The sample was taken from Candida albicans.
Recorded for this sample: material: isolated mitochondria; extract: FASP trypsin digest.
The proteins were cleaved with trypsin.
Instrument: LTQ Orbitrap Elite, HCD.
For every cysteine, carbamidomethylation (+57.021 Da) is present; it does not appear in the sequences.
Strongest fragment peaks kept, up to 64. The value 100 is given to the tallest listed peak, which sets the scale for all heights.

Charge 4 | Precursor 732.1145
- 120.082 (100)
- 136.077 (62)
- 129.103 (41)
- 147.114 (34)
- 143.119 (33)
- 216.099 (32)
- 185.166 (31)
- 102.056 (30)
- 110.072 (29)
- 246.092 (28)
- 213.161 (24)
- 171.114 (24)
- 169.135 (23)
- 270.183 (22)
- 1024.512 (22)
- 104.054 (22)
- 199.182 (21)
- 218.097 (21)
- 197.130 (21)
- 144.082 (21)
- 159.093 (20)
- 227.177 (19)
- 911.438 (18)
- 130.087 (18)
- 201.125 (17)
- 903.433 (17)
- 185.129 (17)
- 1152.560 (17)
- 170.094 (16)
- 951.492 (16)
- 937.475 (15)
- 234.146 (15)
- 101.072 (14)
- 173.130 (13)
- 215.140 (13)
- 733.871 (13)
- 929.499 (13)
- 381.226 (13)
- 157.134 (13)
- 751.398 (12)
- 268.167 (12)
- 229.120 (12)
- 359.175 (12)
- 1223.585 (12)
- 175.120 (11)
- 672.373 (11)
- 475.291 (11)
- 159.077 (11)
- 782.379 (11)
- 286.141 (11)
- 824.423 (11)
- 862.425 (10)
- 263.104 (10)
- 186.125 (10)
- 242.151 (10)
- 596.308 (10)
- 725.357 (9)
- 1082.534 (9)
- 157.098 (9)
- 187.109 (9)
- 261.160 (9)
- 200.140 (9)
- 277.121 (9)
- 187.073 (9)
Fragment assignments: y1+ +K = 147.11, y2+ +S = 234.15, y5+ +AGI = 475.29, y7+ +FE = 751.40, y9+ +GE = 937.48, y12+ +GGT = 1152.56, y13+ +A = 1223.59, b2+ +NM = 246.09, b3+ +I = 359.18, y1-H2O+ = 129.10, y1-NH3+ = 130.09, y8-H2O+ = 862.43, a2+ = 218.10, int. GGT = 216.10, int. IAG = 242.15, Q immonium = 101.07, E immonium = 102.06, M immonium = 104.05, F immonium = 120.08
Leading candidate: NMITGTSQADCAILIIAGGTGEFEAGISK
Conf.: 90%
PTMs: only the fixed ones; Theoretical neutral mass: 2924.4260 Da; Share of listed intensity explained: 38%; Taxon: Candida albicans